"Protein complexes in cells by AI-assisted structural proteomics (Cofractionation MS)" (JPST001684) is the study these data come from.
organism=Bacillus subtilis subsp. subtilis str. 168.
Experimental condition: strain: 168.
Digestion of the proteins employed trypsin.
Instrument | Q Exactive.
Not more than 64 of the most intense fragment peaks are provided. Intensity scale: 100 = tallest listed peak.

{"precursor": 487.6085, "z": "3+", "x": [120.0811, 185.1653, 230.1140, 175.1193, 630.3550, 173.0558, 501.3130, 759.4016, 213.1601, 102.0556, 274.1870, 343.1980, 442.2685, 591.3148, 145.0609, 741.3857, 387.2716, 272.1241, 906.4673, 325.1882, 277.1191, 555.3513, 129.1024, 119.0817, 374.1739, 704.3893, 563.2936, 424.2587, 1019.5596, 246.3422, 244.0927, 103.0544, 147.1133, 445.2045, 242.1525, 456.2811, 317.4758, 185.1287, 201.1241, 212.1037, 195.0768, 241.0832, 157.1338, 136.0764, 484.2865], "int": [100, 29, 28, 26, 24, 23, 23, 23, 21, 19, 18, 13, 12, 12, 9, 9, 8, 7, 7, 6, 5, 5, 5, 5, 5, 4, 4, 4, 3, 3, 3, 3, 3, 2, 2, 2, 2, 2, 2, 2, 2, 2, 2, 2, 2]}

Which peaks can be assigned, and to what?
- 102.0556: imm E
- 120.0811: imm F
- 175.1193: y(1)
- 185.1653: a(2)
- 212.1037: internal TQ-H2O
- 213.1601: b(2)
- 230.1140: internal TQ
- 242.1525: internal QL
- 244.0927: internal EN
- 274.1870: y(2)
- 277.1191: internal FE
- 325.1882: internal ITQ-H2O
- 343.1980: internal ITQ
- 387.2716: y(3)
- 424.2587: b(4)-H2O
- 442.2685: b(4)
- 456.2811: internal ITQL
- 484.2865: y(4)-NH3
- 501.3130: y(4)
- 555.3513: b(5)
- 630.3550: y(5)
- 741.3857: y(6)-H2O
- 759.4016: y(6)
- 906.4673: y(7)
- 1019.5596: y(8)

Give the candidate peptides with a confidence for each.
VITQLFEENLVR - 99%

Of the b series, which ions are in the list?
b2, b4 and b5.

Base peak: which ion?
m/z 120.0811 = imm F; the immonium ion of phenylalanine.